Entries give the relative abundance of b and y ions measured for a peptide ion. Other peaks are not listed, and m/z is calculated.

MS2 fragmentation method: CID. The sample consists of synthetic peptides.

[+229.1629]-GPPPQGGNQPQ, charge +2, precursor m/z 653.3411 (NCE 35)
244.129;46 = y_2,287.192;13 = b_1,372.188;2 = y_3,384.244;1 = b_2,481.297;2 = b_3,486.231;2 = y_4,543.252;2 = y_5,578.350;2 = b_4,600.274;15 = y_6,706.409;16 = b_5
763.430;5 = b_6,820.451;2 = b_7,934.494;10 = b_8,1019.490;9 = y_10,1062.553;100 = b_9,1159.606;2 = b_10

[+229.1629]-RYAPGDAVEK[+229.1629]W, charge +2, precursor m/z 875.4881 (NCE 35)
386.271;10 = b_1,387.727;2 = b_5²⁺,431.255;1 = y_5²⁺,488.769;1 = y_6²⁺,517.279;1 = y_7²⁺,530.293;2 = b_8²⁺,549.335;5 = b_2,562.355;25 = y_2,594.814;1 = b_9²⁺,601.324;1 = y_9²⁺
620.372;10 = b_3,691.398;9 = y_3,717.424;2 = b_4,773.443;47 = b_10²⁺,774.446;53 = b_5,790.466;6 = y_4,889.473;100 = b_6,960.510;3 = b_7,976.530;3 = y_6,1033.552;2 = y_7
1059.578;5 = b_8,1130.604;18 = y_8,1188.621;18 = b_9,1201.641;4 = y_9,1364.705;7 = y_10

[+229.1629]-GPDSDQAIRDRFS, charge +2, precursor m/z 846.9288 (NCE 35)
287.192;5 = b_1,384.244;2 = b_2,409.219;23 = y_3,496.767;3 = y_8²⁺,499.271;77 = b_3,524.246;10 = y_4,554.281;1 = y_9²⁺,585.309;3 = b_9²⁺,586.303;3 = b_4,597.797;17 = y_10²⁺
642.823;9 = b_10²⁺,655.310;2 = y_11²⁺,680.347;4 = y_5,701.330;100 = b_5,703.837;6 = y_12²⁺,720.873;20 = b_11²⁺,794.407;51 = b_12²⁺,829.389;88 = b_6,864.469;2 = y_7,900.426;5 = b_7
992.527;50 = y_8,1013.510;4 = b_8,1107.554;3 = y_9,1169.611;8 = b_9,1194.586;35 = y_10,1284.638;29 = b_10,1406.666;1 = y_12

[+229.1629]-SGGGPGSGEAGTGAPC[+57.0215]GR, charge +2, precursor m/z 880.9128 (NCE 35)
317.202;13 = b_1,374.224;10 = b_2,392.171;2 = y_3,431.245;21 = b_3,488.267;34 = b_4,489.224;60 = y_4,560.261;12 = y_5,585.319;3 = b_5,617.282;25 = y_6,637.283;3 = y_14²⁺
642.341;15 = b_6,718.330;11 = y_7,722.815;1 = y_17²⁺,729.373;23 = b_7,775.352;33 = y_8,786.394;14 = b_8,846.389;89 = y_9,915.437;77 = b_9,975.431;8 = y_10,986.474;32 = b_10
1032.453;32 = y_11,1043.495;17 = b_11,1119.485;17 = y_12,1144.543;21 = b_12,1176.506;9 = y_13,1201.565;26 = b_13,1272.602;100 = b_14,1273.559;85 = y_14,1330.580;22 = y_15,1369.655;3 = b_15
1387.602;17 = y_16,1444.623;36 = y_17,1529.685;4 = b_16,1586.707;14 = b_17

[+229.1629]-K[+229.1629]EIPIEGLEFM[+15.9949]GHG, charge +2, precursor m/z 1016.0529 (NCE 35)
564.224;18 = y_5,587.428;24 = b_1,601.779;12 = y_11²⁺,613.381;12 = b_7²⁺,669.924;12 = b_8²⁺,693.266;18 = y_6,716.471;76 = b_2,734.445;53 = b_9²⁺,806.350;12 = y_7,807.979;53 = b_10²⁺
829.555;100 = b_3,863.372;29 = y_8,881.497;24 = b_11²⁺,910.007;24 = b_12²⁺,926.608;18 = b_4,978.537;82 = b_13²⁺,992.414;12 = y_9,1039.692;24 = b_5,1168.734;65 = b_6,1202.551;47 = y_11
1225.756;12 = b_7,1315.635;12 = y_12,1338.840;29 = b_8,1444.678;6 = y_13,1467.882;47 = b_9,1614.951;29 = b_10,1761.986;6 = b_11,1819.008;6 = b_12